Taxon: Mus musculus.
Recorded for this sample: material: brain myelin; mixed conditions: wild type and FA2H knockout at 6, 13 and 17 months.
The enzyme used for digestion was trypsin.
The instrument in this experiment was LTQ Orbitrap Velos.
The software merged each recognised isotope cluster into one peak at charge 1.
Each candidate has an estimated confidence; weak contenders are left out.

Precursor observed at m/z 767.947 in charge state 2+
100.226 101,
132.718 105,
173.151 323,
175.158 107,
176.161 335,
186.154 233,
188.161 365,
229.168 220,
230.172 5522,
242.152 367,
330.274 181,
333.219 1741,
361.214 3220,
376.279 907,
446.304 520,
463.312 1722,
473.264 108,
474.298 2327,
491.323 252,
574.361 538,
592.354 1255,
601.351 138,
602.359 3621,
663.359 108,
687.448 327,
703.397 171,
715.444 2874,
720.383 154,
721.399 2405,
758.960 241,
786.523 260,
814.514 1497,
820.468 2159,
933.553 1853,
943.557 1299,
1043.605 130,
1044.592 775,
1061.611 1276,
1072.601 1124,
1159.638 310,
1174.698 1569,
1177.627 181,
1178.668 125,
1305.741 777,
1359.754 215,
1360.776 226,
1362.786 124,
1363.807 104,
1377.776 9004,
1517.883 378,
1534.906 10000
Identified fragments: whole tag 230.172, LQ internal 242.152, a1 333.219, b1 361.214, y1 376.279, a2 446.304, y2 463.312, b2 474.298, a3 574.361, y3 592.354, b3 602.359, a4 687.448, b4 715.444, y4 721.399, a5 786.523, b5 814.514, y5 820.468, y6 933.553, b6 943.557, y7-H2O 1043.605, y7-NH3 1044.592, y7 1061.611, b7 1072.601, b8 1159.638, y8 1174.698, parent 1534.906
Proposed peptide: (tmt)-MLQLVEESK(tmt)
Confidence in the match: 99%
Modifications: a TMT 6/10/11-plex tag on the N-terminus and a TMT 6/10/11-plex tag on K9
Chemical formula: C62[13C]8H121N13[15N]2O20S
Share of listed intensity explained: 78%
Backbone bonds with an ion: 8 of 8
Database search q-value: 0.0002
Measured neutral mass: 1533.879 Da
Stretches of unproven order: none